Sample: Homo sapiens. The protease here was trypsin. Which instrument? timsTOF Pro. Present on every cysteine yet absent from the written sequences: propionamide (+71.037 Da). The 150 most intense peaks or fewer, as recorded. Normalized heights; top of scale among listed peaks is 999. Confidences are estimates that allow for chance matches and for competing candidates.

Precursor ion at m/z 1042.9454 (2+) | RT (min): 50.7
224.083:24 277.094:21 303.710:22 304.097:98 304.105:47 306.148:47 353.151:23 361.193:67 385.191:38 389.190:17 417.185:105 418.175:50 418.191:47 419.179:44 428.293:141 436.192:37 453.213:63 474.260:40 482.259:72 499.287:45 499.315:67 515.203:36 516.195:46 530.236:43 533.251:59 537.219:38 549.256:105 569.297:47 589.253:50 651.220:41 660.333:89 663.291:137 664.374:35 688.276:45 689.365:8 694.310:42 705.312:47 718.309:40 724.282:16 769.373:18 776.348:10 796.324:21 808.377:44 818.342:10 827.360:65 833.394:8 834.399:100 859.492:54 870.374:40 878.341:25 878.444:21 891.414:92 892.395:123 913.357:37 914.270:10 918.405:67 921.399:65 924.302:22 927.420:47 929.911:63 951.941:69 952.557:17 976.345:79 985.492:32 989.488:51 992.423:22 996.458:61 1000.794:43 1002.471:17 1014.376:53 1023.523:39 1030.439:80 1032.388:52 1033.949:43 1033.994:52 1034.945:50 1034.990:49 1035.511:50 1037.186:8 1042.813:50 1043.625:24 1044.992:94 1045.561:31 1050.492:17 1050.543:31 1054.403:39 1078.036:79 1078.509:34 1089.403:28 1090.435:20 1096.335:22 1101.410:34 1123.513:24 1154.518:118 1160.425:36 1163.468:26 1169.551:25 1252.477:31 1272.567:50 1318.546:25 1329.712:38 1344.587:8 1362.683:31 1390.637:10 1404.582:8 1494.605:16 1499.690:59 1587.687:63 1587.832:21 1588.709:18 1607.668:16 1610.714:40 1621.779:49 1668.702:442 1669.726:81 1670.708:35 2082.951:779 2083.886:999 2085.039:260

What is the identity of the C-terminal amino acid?
R = arginine.

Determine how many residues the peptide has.
Peptide length = 17 residues.

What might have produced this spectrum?
CELPCQDGTYGLNCAER
Assignment confidence: 99%
Also possible: none

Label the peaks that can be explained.
1668.702 -> y14; 663.291 -> y5; 1154.518 -> y10; 417.185 -> b3; 549.256 -> y4; 304.097 -> b2; 891.414 -> y15(2+); 996.458 -> y8; 418.191 -> b3+i; 688.276 -> b5; 1033.949 -> precursor-H2O(2+); 913.357 -> b7-H2O; 1252.477 -> b10; 389.190 -> a3; 833.394 -> y7; 1404.582 -> b12-H2O

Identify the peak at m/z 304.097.
The peak at m/z 304.097 is the ion b2, which here means the first 2 residues (CE), charge 1+.

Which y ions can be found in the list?
y4, y5, y7, y8, y10, y14 and y15.

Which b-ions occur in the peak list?
b2, b3, b5 and b10.

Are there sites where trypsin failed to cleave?
Missed cleavages: none.